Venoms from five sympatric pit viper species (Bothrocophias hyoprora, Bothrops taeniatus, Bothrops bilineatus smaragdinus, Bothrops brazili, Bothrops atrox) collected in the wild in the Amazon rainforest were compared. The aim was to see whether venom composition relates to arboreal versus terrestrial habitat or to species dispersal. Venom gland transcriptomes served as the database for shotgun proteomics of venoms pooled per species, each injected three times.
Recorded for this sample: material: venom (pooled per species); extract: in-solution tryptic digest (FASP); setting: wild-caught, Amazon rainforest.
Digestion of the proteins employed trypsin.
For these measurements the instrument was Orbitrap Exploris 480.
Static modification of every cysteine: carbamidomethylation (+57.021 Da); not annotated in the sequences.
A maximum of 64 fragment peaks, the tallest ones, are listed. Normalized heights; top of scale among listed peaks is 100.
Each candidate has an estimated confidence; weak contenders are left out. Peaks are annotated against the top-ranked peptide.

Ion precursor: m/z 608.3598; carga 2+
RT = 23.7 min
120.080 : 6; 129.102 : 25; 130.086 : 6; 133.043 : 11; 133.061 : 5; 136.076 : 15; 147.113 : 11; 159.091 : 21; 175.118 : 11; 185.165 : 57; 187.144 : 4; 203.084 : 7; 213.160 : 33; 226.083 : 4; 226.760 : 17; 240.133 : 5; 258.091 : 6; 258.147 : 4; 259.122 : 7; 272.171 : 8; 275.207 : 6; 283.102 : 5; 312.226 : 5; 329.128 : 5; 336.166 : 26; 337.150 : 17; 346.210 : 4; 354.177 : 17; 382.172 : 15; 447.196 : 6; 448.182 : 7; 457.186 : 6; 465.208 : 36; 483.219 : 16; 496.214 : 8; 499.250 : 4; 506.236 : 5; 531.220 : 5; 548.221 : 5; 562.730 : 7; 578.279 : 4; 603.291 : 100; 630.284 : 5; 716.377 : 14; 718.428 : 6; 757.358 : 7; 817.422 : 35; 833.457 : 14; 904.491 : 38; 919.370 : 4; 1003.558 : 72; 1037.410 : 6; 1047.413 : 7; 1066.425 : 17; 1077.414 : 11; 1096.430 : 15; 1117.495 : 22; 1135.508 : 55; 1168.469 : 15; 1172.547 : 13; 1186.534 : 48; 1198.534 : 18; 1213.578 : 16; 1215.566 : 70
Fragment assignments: {"y1 +K": 147.11, "y2 +K": 275.21, "y6": 718.43, "y7 +D": 833.46, "y8 +A": 904.49, "y9 +V": 1003.56, "b2 +VI": 213.16, "b3 +V": 312.23, "y1-H2O": 129.10, "y1-NH3": 130.09, "a2": 185.17}
Ranked matches:
  VIVADNVMVKK	near certain, 99%
Theoretical neutral mass: 1214.7057 Da; Error: -0.5 ppm; Explained intensity: 25%; Bonds covered: 6 of 10; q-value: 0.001; Observed mass: 1214.705 Da